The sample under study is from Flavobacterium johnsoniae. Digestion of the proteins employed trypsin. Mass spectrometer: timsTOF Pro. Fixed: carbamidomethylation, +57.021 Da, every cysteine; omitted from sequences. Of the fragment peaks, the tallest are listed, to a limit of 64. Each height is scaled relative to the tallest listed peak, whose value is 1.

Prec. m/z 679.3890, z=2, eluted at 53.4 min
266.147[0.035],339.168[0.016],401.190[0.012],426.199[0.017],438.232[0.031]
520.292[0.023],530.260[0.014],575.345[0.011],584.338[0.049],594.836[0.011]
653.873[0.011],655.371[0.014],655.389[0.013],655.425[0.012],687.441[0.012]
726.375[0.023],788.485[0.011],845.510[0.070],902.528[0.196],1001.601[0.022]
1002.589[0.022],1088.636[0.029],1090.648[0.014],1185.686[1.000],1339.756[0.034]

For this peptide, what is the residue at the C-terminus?
K = lysine.

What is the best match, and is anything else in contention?
ATPSVGGTINIVTK (0.99)

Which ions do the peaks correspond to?
b4-H2O 339.168; b5-H2O 438.232; y12-H2O++ 584.338; y6 687.441; y7 788.485; y8 845.510; y9 902.528; y10 1001.601; y11 1088.636; y12 1185.686

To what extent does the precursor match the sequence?
By calculation the m/z is 679.3879, which means an error of +1.6 ppm.

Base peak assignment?
m/z 1185.686 is assigned as y12, that is, the last 12 residues (PSVGGTINIVTK), charge 1+.